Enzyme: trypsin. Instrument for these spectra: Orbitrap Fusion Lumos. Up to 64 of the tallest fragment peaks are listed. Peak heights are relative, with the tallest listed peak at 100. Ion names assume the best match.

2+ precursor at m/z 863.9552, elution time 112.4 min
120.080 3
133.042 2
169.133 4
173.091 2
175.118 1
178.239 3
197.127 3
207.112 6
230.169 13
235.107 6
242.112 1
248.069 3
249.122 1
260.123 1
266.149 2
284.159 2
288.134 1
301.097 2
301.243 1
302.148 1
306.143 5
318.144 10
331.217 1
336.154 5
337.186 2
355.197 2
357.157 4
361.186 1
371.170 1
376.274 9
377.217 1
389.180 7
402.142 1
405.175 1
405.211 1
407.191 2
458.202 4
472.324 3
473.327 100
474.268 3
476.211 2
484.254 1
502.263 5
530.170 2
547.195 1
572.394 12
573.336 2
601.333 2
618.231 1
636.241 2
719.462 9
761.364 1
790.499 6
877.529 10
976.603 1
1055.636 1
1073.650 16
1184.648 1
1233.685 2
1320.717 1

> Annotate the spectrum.
376.274 → y_1 +K(+229.16)
473.327 → y_2 +P
572.394 → y_3 +V
719.462 → y_4 +F
790.499 → y_5 +A
877.529 → y_6 +S
976.603 → y_7 +V
1073.650 → y_8 +P
1233.685 → y_9 +C(+57.02)
1320.717 → y_10 +S
235.107 → b_2 +SF
336.154 → b_3 +T
407.191 → b_4 +A
1055.636 → y_8-H2O
318.144 → b_3-H2O
389.180 → b_4-H2O
476.211 → b_5-H2O
636.241 → b_6-H2O
207.112 → a_2
169.133 → int PV-CO
173.091 → int TA
197.127 → int PV
242.112 → int TAS-H2O
248.069 → int SC(+57.02)
249.122 → int FT
260.123 → int TAS
266.149 → int PVS-H2O
284.159 → int PVS
288.134 → int SAF-H2O
306.143 → int SAF
355.197 → int PVSA
357.157 → int C(+57.02)PV
405.211 → int VSAF
502.263 → int PVSAF
601.333 → int PVSAFV
120.080 → immonium F
133.042 → immonium C(cam)
230.169 → whole tag

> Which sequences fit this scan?
SFTASC(+57.02)PVSAFVPK(+229.16), confident